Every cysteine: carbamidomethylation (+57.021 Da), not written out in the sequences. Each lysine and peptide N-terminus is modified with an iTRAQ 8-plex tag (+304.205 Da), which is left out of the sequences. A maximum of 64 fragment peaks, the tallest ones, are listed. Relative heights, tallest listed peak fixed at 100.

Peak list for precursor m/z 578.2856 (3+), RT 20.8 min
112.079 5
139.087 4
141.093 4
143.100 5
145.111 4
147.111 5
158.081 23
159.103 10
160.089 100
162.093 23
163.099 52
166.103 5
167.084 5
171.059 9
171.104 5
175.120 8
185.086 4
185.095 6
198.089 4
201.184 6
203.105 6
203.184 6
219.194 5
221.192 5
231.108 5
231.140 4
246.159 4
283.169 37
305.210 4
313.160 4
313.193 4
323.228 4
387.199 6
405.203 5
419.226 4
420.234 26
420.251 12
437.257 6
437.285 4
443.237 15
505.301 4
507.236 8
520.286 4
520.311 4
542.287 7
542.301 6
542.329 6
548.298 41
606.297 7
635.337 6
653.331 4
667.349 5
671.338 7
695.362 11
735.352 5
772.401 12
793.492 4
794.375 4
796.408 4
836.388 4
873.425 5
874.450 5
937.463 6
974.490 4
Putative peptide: DQFTTTEVNM(+15.99)AR [very high]
PTMs: oxidation on M10; Chemical formula: C65[13C]7H117N20[15N]O26S; Calculated monoisotopic mass: 1731.8405 Da; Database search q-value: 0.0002; Source protein: Prefoldin subunit 3 (Vbp1, P61759); Protein's organism: Mus musculus; Measured neutral mass: 1731.835 Da; Stretches of unproven order: N9-M10
Peak assignments: 175.120 y1 | 246.159 y2 | 507.236 y4 | 606.297 y5 | 735.352 y6 | 836.388 y7 | 420.234 b1 | 548.298 b2 | 695.362 b3 | 796.408 b4 | 443.237 y4-CH4SO | 542.301 y5-CH4SO | 974.490 y9-CH4SO | 520.311 a2 | 305.210 tag ion

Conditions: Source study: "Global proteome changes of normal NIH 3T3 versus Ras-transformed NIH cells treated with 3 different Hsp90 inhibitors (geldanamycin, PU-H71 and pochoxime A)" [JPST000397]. The material is from Mus musculus. Sample conditions: material: cultured fibroblast cells; time: 24 h treatment; medium: DMEM with 10% fetal bovine serum; mixed in run: normal NIH-3T3 and Ras-transformed NIH-3T3 cells treated with vehicle (DMSO), geldanamycin, PU-H71 or pochoxime A. Digestion enzyme: trypsin. Acquisition was done on TripleTOF 5600.